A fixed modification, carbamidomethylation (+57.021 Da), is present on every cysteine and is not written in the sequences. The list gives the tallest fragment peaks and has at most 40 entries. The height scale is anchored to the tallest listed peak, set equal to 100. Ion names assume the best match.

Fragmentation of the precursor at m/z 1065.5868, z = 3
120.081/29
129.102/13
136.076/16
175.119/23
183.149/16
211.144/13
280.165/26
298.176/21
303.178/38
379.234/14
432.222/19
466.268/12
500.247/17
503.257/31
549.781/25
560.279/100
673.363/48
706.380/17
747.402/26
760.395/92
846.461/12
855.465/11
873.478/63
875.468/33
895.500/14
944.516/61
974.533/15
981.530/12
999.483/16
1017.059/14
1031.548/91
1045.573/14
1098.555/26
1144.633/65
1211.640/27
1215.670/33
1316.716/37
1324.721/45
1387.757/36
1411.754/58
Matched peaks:
175.119  y1 +R
303.178  y2 +Q
432.222  y3 +E
503.257  y4 +A
560.279  y5 +G
673.363  y6 +L
760.395  y7 +S
873.478  y8 +L
944.516  y9 +A
1031.548  y10 +S
1144.633  y11 +L
1215.670  y12 +A
1316.716  y13 +T
1387.757  y14 +A
999.483  b10
500.247  b10^2
1098.555  b11 +V
549.781  b11^2
1211.640  b12 +L
1324.721  b13 +L
1411.754  b14 +S
706.380  b14^2
855.465  y8-H2O
120.081  b2-NH3^2
895.500  b18-H2O^2
981.530  b20-H2O^2
1017.059  b21-H2O^2
183.149  int PL-CO
211.144  int PL
280.165  int LSP-H2O
298.176  int LSP
Sequence: VRSGESPTANVLLSPLSVATALSALSLGAEQR 0.99
Error: +2.5 ppm
Explained intensity: 88%
Species: Bos taurus

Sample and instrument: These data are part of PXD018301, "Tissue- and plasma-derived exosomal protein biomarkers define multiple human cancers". The study covers Homo sapiens and Mus musculus. Sample conditions: strain: 4T1 (breast cancer cell line); material: exosomes from cell culture supernatant; extract: sequential ultracentrifugation, tryptic digest. Protease used: trypsin. The data were collected using HCD fragmentation.